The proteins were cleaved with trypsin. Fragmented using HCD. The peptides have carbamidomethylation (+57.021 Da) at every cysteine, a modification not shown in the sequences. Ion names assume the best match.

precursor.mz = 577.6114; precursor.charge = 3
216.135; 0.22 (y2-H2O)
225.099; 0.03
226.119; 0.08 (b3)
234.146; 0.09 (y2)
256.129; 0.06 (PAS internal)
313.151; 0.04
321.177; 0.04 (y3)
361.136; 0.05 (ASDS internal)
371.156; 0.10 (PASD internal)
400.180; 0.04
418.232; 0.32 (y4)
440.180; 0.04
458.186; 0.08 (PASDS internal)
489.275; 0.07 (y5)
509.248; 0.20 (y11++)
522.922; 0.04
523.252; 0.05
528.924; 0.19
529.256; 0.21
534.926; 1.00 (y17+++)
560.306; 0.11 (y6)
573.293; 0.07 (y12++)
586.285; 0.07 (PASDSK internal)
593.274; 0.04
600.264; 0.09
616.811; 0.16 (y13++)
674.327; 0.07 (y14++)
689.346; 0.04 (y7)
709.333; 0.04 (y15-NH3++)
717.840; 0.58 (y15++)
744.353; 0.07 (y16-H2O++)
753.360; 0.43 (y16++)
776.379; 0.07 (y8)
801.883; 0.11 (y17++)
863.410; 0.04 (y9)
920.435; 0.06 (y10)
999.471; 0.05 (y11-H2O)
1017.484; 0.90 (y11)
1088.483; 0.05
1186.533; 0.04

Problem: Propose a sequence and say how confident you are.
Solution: GAPASDSKPGSSEAAPSSK - near certain